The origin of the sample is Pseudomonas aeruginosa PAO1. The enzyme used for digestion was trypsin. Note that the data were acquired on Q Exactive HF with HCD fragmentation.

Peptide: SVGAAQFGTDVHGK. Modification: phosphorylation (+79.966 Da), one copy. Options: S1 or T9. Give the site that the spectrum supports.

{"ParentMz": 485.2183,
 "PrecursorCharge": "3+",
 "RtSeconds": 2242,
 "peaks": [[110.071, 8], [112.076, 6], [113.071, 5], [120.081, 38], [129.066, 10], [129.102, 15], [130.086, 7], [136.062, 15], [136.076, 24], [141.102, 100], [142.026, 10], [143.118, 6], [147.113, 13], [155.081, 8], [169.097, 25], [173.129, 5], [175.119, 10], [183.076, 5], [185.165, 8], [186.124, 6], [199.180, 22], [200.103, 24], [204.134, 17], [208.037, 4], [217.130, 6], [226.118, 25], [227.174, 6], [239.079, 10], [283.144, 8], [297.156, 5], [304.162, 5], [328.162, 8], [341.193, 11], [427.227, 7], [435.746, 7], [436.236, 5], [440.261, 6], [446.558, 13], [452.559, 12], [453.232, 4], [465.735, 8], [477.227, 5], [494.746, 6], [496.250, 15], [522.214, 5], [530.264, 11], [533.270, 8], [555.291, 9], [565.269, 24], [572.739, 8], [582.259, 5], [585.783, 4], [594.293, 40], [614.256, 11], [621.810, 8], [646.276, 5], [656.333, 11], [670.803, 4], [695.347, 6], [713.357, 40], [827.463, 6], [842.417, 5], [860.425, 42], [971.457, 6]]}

S1 is the modified position, so the peptide reads S(ph)VGAAQFGTDVHGK. Ion(s) y12(2+) at 594.293, y7 at 713.357 and y8 at 860.425: match for S1, no match for T9.

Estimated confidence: 99%
Fragment assignments: Imm-H at 110.071 | Imm-F at 120.081 | int(GA) at 129.066 | y1-H2O at 129.102 | y1-NH3 at 130.086 | y1 at 147.113 | b2-H3PO4 at 169.097 | y2-H2O at 186.124 | int(AQ) at 200.103 | y2 at 204.134 | b3-H3PO4 at 226.118 | a2 at 239.079 | b4-H3PO4 at 297.156 | int(GAAQ) at 328.162 | y3 at 341.193 | y4 at 440.261 | precursor-H3PO4(3+) at 452.559 | y9(2+) at 494.746 | b6-H3PO4 at 496.250 | y10(2+) at 530.264 | y5 at 555.291 | y12-NH3(2+) at 585.783 | y12(2+) at 594.293 | y6 at 656.333 | y7-H2O at 695.347 | y7 at 713.357 | y8-H2O at 842.417 | y8 at 860.425 | y9-NH3 at 971.457